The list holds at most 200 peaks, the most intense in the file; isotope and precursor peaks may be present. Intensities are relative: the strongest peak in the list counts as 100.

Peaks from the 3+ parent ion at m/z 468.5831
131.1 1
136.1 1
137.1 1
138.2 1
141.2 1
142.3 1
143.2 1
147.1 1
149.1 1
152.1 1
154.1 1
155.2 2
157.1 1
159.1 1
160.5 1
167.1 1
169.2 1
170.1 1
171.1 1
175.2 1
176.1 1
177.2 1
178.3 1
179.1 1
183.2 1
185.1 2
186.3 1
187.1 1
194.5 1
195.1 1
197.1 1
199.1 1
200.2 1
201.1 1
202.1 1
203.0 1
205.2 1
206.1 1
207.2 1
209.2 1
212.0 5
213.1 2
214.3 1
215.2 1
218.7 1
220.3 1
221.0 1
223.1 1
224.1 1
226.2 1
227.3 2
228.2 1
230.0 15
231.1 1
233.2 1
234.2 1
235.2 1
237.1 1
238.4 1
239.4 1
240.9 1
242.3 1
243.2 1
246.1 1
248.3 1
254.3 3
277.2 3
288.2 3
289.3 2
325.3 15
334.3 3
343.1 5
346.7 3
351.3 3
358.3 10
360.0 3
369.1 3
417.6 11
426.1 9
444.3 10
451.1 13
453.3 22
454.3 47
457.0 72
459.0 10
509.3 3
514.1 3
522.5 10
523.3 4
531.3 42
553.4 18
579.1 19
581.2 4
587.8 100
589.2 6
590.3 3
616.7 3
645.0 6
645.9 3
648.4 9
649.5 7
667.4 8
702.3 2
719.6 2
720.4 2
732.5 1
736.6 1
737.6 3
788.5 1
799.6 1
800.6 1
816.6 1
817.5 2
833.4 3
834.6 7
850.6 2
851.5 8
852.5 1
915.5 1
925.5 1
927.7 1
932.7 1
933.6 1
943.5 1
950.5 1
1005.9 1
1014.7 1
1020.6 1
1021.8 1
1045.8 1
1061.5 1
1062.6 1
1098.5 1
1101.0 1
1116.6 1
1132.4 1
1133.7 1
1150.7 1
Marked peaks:
m/z 254.3: y2 +VK(+8.01)
m/z 325.3: y3 +A
m/z 454.3: y4 +E
m/z 553.4: y5 +V
m/z 277.2: y5^2+
m/z 667.4: y6 +N
m/z 334.3: y6^2+
m/z 531.3: y9^2+ +K(+8.01)EE
m/z 587.8: y10^2+ +L
m/z 645.0: y11^2+ +N
m/z 230.0: b2 +DN
m/z 343.1: b3 +L
m/z 369.1: b6^2+ +K(+8.01)EE
m/z 851.5: b7 +N
m/z 426.1: b7^2+
m/z 522.5: y9-H2O^2+
m/z 579.1: y10-H2O^2+
m/z 212.0: b2-H2O
m/z 720.4: b6-NH3
m/z 833.4: b7-H2O
m/z 852.5: b7 13C
Proposed peptide: DNLK(+8.01)EENVEAVK(+8.01) (confidence 0.99)
PTMs: a heavy SILAC label on K4 and a heavy SILAC label on K12
Theoretical neutral mass: 1402.7275 Da
Share of listed intensity explained: 55%
Cleavages seen: 8 of 11
Protein: Formate--tetrahydrofolate ligase (fhs, A6QHR5)
Residues: 343-354
Neutral mass: 1402.727 Da
Residues the ladder does not order: K4-E6, V11-K12

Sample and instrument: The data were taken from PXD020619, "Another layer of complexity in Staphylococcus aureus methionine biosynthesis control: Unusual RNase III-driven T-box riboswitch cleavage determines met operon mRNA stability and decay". The sample originates from Staphylococcus aureus subsp. aureus str. Newman. Conditions of this sample: strain: Newman; material: cells; medium: chemically defined medium without methionine; treatment: methionine addition after methionine deprivation; dose: 10 mM methionine. Proteolytic enzyme: trypsin. MS2 resolution: low (0.5 m/z tolerance).